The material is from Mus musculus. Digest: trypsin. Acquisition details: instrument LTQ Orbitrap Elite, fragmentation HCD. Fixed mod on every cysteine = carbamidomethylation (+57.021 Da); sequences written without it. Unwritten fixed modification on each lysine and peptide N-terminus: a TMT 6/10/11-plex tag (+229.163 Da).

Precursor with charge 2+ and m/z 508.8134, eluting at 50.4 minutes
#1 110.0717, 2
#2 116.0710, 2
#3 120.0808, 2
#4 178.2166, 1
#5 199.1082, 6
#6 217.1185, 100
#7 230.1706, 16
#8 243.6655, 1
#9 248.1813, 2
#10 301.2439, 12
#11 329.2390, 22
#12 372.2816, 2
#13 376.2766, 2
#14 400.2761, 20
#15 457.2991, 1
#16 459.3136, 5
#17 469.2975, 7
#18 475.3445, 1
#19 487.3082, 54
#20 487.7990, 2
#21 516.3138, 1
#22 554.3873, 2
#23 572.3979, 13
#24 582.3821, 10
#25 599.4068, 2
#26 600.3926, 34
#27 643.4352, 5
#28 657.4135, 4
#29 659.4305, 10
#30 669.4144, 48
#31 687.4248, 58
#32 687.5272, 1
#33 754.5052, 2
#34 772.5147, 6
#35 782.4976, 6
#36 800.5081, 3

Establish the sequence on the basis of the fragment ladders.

For precursor m/z 508.8134 and charge 2+: neutral mass 1015.612 Da.

b ions, from the N-terminus, starting at a proton (1.007):
b1 329.2390: +328.2317 = V with the terminal +229.16
b2 400.2761: +71.0371 = A
b3 487.3082: +87.0321 = S
b4 600.3926: +113.0844 = L/I
b5 687.4248: +87.0322 = S
b6 800.5081: +113.0833 = L/I
Last b -> MH+ - H2O (whole peptide): 198.10 = a gap consistent with P + T

Putting the steps together: VASLSL[198.10]. This is not a full sequence. L stands for leucine or isoleucine, which have the same mass.

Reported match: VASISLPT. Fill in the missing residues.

PT weighs 198.100, for the gap of 198.10.
The whole peptide comes to 1015.612 Da, against 1015.612 measured.

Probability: 0.99
Fragment ions: 199.1082: y_2-H2O, 217.1185: y_2, 230.1706: intact tag, 301.2439: a_1, 329.2390: b_1, 372.2816: a_2, 400.2761: b_2, 459.3136: a_3, 469.2975: b_3-H2O, 487.3082: b_3, 572.3979: a_4, 582.3821: b_4-H2O, 600.3926: b_4, 659.4305: a_5, 669.4144: b_5-H2O, 687.4248: b_5, 772.5147: a_6, 782.4976: b_6-H2O, 800.5081: b_6